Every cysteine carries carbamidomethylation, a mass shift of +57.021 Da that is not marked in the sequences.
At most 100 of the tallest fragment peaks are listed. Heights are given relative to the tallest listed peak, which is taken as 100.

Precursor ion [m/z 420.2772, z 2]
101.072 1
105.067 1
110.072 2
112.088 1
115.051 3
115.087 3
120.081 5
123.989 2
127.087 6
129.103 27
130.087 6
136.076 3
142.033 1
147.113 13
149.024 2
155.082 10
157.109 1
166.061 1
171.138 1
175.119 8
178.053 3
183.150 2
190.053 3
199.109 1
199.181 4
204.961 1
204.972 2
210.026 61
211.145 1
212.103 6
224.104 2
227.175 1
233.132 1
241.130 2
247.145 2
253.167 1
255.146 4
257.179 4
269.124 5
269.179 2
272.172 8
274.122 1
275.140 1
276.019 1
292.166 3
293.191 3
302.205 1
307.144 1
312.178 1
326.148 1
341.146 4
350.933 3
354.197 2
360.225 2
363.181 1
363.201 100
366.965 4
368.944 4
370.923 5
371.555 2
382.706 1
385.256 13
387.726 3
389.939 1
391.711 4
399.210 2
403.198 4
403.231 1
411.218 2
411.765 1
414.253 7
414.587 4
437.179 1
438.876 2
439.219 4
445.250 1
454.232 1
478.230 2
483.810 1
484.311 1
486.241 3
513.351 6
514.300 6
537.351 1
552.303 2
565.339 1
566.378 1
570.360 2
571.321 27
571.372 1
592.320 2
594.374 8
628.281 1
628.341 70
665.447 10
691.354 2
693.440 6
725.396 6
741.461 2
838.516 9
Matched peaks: 147.11 -> y(1), 360.23 -> y(4), 570.36 -> y(6), 537.35 -> b(5), 269.18 -> b(5)++, 594.37 -> b(6), 693.44 -> b(7), 129.10 -> y(1)-H2O, 130.09 -> y(1)-NH3, 253.17 -> b(2)-NH3, 566.38 -> a(6), 665.45 -> a(7), 411.77 -> precursor-NH3++, 112.09 -> immonium R-NH3
Peptide matches: {"RIPIGGVK": 0.90}
Modifications: none
Precursor mass error: +1.2 ppm
Species: Homo sapiens
Order not shown by the fragments: R1-I2, P3-I4

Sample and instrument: Sample species: Homo sapiens. Proteins were subjected to digestion with trypsin. Fragmentation | HCD.